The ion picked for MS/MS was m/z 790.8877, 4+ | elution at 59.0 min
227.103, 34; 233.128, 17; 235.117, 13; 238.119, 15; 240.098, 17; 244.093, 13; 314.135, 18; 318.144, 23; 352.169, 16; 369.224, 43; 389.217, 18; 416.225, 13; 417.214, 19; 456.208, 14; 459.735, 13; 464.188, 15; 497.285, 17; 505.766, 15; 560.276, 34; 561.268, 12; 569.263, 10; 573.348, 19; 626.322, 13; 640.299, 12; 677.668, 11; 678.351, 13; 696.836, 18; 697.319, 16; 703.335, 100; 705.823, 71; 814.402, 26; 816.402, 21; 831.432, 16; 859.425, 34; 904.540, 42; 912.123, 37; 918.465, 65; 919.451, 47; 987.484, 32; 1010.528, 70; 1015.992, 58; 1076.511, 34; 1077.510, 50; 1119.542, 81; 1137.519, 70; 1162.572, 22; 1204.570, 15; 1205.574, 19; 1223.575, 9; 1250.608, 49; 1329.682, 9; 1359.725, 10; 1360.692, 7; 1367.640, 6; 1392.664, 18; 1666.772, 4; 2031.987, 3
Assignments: 573.348 -> y6, 831.432 -> y8, 416.225 -> y8 2+, 918.465 -> y9, 459.735 -> y9 2+, 1162.572 -> y11, 1392.664 -> y13, 696.836 -> y13 2+, 1015.992 -> y19 2+, 677.668 -> y19 3+, 814.402 -> y8-NH3, 697.319 -> b7-H2O
Candidates, best first:
1. SNPESSLTWKPQEQGVTEMISEEGGKGVR: about even
Neutral mass: 3159.522 Da
Probable second peptide in the scan: IYHPEPEVGDIPYGVPQDSTR, charge 3, m/z 790.38; its peaks: 703.335 -> y6, 859.425 -> y8, 1119.542 -> y10, 1137.519 -> b10, 1250.608 -> b11

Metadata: Sample from Mus musculus. Experimental condition: material: nuclear extract; extract: GFP-trap immunoprecipitate. Enzyme used for proteolysis: trypsin. Instrument: Q Exactive HF-X, HCD.